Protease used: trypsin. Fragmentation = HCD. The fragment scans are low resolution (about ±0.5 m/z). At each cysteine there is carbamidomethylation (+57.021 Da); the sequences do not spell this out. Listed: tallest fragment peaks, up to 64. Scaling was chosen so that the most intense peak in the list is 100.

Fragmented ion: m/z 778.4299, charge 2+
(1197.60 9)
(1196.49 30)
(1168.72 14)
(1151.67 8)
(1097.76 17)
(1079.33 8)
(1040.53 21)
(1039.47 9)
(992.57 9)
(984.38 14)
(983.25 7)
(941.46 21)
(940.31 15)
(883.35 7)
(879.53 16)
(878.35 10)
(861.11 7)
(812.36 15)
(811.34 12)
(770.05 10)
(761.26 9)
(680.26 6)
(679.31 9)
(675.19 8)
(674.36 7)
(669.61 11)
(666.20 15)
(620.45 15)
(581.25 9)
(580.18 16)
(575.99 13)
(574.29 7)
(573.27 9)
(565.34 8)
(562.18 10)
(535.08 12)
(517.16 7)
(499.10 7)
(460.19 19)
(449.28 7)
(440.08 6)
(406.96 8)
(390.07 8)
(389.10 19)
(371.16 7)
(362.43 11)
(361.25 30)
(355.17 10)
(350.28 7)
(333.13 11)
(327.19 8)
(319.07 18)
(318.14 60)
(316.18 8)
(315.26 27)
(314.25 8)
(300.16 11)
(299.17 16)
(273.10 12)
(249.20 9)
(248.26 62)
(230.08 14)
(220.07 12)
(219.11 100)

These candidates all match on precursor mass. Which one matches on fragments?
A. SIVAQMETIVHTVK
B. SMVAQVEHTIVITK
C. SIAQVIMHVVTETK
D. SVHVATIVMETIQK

B, i.e. SMVAQVEHTIVITK. A count of matched b and y ions gives 3 for A, 14 for B, 3 for C and 2 for D.

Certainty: 0.99
Ion assignments:
b2	219.11
y2-H2O	230.08
y2	248.26
b3	318.14
y3	361.25
b4-H2O	371.16
b4	389.10
y4	460.19
b5-H2O	499.10
b5	517.16
y5	573.27
y12++	669.61
y6	674.36
y7	811.34
y8	940.31
b9	983.25
y9	1039.47